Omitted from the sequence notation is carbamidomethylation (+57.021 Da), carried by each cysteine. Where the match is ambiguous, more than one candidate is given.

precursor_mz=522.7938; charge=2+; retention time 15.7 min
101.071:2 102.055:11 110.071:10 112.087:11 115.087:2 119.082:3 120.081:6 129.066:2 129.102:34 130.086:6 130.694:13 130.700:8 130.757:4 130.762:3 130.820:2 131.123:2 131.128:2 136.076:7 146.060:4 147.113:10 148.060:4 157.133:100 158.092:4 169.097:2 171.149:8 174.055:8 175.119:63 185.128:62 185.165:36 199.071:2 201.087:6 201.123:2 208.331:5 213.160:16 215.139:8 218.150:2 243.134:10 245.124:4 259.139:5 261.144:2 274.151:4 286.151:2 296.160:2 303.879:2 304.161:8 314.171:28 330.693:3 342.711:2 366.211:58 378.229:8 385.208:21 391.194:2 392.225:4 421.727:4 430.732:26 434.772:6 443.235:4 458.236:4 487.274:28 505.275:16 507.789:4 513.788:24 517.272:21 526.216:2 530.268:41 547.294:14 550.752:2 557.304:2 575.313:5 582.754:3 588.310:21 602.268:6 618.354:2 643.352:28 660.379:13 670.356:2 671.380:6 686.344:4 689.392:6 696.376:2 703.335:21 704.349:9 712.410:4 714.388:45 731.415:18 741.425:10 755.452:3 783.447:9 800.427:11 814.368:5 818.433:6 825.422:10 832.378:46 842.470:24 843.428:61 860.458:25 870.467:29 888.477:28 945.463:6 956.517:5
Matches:
1. ALEAISRER | confident
Formula: C43H77N15O15 | Calculated monoisotopic mass: 1043.5724 Da | Share of listed intensity explained: 62% | Backbone bonds with an ion: 7 of 8 | Organism: Homo sapiens | Observed mass: 1043.573 Da | Stretches of unproven order: S6-R7
Interpreted peaks:
157.133: a2+
175.119: y1+
185.128: b2+
843.428: y7-NH3+
366.211: y6++
714.388: y6-NH3+
530.268: y4-NH3+
870.467: b8+
314.171: b3+
487.274: y8++
643.352: y5-NH3+
430.732: y7++
860.458: y7+
842.470: a8+
513.788: prec-H2O++
385.208: b4+
731.415: y6+
547.294: y4+
660.379: y5+
102.055: imm(E)
112.087: imm(R-NH3)
243.134: int LE
741.425: b7+
215.139: int LE-CO
304.161: y2+
201.087: int EA
956.517: y8-NH3+
421.727: y7-H2O++
443.235: y3-NH3+
158.092: y1-NH3+
274.151: y4++
330.693: y5++
201.123: int IS
296.160: b3-H2O+
286.151: y2-H2O+

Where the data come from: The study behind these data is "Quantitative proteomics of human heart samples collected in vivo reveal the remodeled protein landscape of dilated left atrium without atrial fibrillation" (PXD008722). Species: Homo sapiens. Sample conditions: material: right atrium biopsy; clinical group: mitral valve regurgitation; fraction: 1. Digestion: trypsin. Fragmentation by HCD; spectra measured on Q Exactive.